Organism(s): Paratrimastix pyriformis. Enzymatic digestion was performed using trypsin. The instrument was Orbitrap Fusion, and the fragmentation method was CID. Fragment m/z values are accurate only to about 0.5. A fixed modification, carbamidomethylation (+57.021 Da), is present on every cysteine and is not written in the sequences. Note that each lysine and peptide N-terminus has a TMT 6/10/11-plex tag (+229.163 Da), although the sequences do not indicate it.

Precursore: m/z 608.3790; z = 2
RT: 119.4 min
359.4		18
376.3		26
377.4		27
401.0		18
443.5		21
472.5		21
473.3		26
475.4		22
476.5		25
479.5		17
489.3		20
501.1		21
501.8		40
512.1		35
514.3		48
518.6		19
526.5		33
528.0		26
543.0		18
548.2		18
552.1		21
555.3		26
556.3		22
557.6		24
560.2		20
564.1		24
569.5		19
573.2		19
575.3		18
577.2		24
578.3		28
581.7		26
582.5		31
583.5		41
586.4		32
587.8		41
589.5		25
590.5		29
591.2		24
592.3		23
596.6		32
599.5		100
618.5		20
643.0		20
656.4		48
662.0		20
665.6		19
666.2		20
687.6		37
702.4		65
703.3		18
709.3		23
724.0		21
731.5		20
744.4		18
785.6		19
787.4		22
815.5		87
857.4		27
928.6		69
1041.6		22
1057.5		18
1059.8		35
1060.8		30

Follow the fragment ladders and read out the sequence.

The precursor sits at m/z 608.3790 with charge 2+, so the neutral mass is 1214.743 Da.

y series, reading in from the C-terminus, initial value water plus a proton (19.018):
y(n) 514.3: +495.3 = a stretch of undetermined residues
y(n) 744.4: +230.1 = possibly D + D, or E + T, or M + V (order not shown)
y(n) 857.4: +113.0 = L/I
What is left from the last y ion to MH+: 358.4 = E with the terminal +229.16

We read the b series from the N-terminus, starting from a proton (1.007):
b(n) 573.2: +572.2 = a stretch of undetermined residues
b(n) 702.4: +129.2 = E
b(n) 815.5: +113.1 = L/I
b(n) 928.6: +113.1 = L/I
b(n) 1041.6: +113.0 = L/I
Subtract the last b ion from the whole peptide (MH+, less water): 156.1 = R

b 573.2 plus y 744.4 differs from the neutral mass plus two protons by 100.8 = T

The matched peptide is EITELLLR, calculated mass 1214.744 Da. The mass differences alone cannot distinguish L from I.

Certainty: 99%
Ion assignments: y4 = 514.3 | b3-H2O = 555.3 | b3 = 573.2 | precursor-H2O++ = 599.5 | b4 = 702.4 | b4 isotope = 703.3 | y6 = 744.4 | b5 = 815.5 | y7 = 857.4 | b6 = 928.6 | b7 = 1041.6